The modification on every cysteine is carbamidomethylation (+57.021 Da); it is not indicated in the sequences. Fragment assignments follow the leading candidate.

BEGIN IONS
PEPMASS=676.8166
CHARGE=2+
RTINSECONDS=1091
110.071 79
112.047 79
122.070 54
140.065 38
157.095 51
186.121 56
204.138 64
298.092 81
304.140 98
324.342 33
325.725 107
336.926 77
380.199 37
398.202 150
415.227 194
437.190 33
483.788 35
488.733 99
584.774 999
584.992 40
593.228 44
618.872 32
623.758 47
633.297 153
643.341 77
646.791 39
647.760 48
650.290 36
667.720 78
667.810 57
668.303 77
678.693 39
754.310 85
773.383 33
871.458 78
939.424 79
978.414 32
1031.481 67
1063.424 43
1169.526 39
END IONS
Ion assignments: imm(H) 110.071, a2 157.095, y2 204.138, b3-H2O 304.140, y4-NH3 398.202, y4 415.227, y10++ 584.774, y11++ 633.297, y6 643.341, prec-H2O++ 667.810, prec-NH3++ 668.303, y8 871.458, y9 1031.481
Candidate: SPHCVEVEPNGK (99%)
PTMs: only the fixed ones | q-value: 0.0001 | Protein's organism: Haloferax mediterranei | Measured neutral mass: 1351.619 Da

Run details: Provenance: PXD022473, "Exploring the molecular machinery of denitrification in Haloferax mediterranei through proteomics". The sample was prepared from Haloferax mediterranei ATCC 33500. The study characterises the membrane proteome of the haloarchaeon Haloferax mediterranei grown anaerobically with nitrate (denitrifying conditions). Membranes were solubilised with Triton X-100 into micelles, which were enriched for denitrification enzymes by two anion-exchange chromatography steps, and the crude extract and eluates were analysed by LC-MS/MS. The sample: strain: R-4 (ATCC 33500); material: membrane fraction (detergent micelles); genotype: wild type; treatment: anaerobic with 50 mM nitrate (denitrifying); time: 6 days anaerobic incubation; medium: 20% salt water with 0.5% yeast extract; extract: Triton X-100 solubilised membrane proteins; method: reversed-phase peptide LC, positive ESI QTOF, Auto MS/MS. Proteolysis was carried out with trypsin. Dissociation method: CID.